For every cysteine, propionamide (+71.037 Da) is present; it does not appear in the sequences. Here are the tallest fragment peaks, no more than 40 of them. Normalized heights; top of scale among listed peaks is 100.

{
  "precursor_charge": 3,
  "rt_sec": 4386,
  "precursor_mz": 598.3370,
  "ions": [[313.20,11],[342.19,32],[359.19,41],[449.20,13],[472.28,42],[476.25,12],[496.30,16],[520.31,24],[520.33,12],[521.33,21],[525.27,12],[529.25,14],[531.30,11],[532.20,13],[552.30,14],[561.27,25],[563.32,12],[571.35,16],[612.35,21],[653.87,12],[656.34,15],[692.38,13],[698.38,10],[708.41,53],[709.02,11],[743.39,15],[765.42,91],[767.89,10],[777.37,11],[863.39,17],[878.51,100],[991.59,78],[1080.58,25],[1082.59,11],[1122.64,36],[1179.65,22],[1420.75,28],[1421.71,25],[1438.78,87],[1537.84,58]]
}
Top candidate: AALVGGTTMIIGHVLPDK (confidence 99%)
Chemical formula: C80H137N21O23S
Calculated monoisotopic mass: 1791.9917 Da
Precursor error: -1.4 ppm
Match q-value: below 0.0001
Species: Homo sapiens
Assigned peaks:
y(3)	359.19
y(4)	472.28
y(5)	571.35
y(6)	708.41
y(7)	765.42
y(8)	878.51
y(9)	991.59
y(9)^2	496.30
y(10)	1122.64
y(11)^2	612.35
y(14)	1438.78
y(15)	1537.84
y(12)-H2O^2	653.87
y(14)-H2O	1420.75

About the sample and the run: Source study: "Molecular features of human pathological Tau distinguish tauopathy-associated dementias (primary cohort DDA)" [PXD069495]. In terms of species, the sample is from Homo sapiens. Sample details: material: cerebral cortex; clinical group: chronic traumatic encephalopathy; extract: sarkosyl-insoluble fraction. Enzyme used for proteolysis: trypsin. Acquisition instrument: timsTOF Pro.